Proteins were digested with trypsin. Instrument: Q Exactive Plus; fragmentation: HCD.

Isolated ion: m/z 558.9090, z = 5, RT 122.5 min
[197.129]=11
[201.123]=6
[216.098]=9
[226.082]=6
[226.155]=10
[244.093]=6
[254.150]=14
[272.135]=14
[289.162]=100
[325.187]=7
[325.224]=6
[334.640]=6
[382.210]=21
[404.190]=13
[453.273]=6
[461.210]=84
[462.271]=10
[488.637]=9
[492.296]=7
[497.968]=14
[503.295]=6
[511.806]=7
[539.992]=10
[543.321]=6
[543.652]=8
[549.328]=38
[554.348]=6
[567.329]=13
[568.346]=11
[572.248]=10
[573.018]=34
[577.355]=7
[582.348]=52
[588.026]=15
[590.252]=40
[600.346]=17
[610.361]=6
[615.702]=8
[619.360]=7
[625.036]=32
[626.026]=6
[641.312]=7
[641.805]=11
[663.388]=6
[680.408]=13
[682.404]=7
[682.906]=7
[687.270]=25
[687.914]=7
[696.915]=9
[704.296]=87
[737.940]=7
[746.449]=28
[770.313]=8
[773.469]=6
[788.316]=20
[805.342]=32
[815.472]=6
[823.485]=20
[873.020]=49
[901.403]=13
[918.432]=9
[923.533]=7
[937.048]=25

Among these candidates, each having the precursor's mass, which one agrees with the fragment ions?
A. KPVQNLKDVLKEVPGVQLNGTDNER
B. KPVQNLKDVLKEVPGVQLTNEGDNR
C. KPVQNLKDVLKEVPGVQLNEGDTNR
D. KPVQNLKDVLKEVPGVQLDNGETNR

Option B.

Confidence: secure
Assigned peaks:
- 197.13: int. PV
- 216.10: int. TN
- 226.08: int. NE-18
- 226.16: b(2)
- 244.09: int. NE
- 254.15: int. VPG
- 272.14: y(2)-17
- 289.16: y(2)
- 325.19: int. PVQ
- 325.22: b(3)
- 382.21: int. PGVQ
- 404.19: y(3)
- 461.21: y(4)
- 462.27: b(8)^2
- 497.97: b(13)^3
- 503.30: b(9)-17^2
- 511.81: b(9)^2
- 549.33: b(15)^3
- 567.33: b(5)
- 568.35: b(10)^2
- 572.25: y(5)-18
- 582.35: b(16)^3
- 590.25: y(5)
- 625.04: b(17)^3
- 641.31: y(12)-18^2
- 641.81: y(12)-17^2
- 663.39: b(6)-17
- 680.41: b(6)
- 687.27: y(6)-17
- 687.91: b(12)-18^2
- 696.92: b(12)^2
- 704.30: y(6)
- 737.94: b(13)-17^2
- 746.45: b(13)^2
- 788.32: y(7)-17
- 805.34: y(7)
- 823.49: b(15)^2
- 873.02: b(16)^2
- 901.40: y(8)-17
- 918.43: y(8)
- 923.53: b(8)
- 937.05: b(17)^2